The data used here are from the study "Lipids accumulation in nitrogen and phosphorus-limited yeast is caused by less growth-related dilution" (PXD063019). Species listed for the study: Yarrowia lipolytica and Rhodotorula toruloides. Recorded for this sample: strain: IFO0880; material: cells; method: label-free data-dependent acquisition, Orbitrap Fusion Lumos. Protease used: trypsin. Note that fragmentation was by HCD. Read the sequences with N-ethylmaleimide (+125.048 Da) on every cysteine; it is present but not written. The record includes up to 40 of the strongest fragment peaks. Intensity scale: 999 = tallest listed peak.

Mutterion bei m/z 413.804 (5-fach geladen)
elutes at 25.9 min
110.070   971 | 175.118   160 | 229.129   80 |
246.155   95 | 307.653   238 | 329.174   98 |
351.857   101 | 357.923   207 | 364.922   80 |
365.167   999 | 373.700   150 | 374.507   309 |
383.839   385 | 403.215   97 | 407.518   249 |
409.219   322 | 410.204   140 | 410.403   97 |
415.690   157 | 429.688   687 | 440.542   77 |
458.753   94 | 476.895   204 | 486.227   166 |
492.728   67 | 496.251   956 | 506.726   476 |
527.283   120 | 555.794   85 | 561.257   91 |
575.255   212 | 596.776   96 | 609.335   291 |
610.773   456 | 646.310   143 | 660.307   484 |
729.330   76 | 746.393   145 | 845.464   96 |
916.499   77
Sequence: RRGEDDEPGHAVHLSYAR 99%
Modified residues: none
Bond coverage: 13 of 17
Precursor neutral mass: 2063.984 Da
Order not shown by the fragments: R1-D5
Fragment ions: 175.118 (y1), 246.155 (y2), 409.219 (y3), 496.251 (y4), 609.335 (y5), 746.393 (y6), 373.700 (y6(2+)), 845.464 (y7), 916.499 (y8), 458.753 (y8(2+)), 527.283 (y9(2+)), 351.857 (y9(3+)), 555.794 (y10(2+)), 403.215 (y11(3+)), 307.653 (b5(2+)), 729.330 (b6), 365.167 (b6(2+)), 429.688 (b7(2+)), 506.726 (b9(2+)), 575.255 (b10(2+)), 383.839 (b10(3+)), 610.773 (b11(2+)), 407.518 (b11(3+)), 660.307 (b12(2+)), 440.542 (b12(3+)), 486.227 (b13(3+)), 229.129 (y2-NH3), 410.204 (p-H2O(5+)), 410.403 (p-NH3(5+)), 110.070 (immonium H)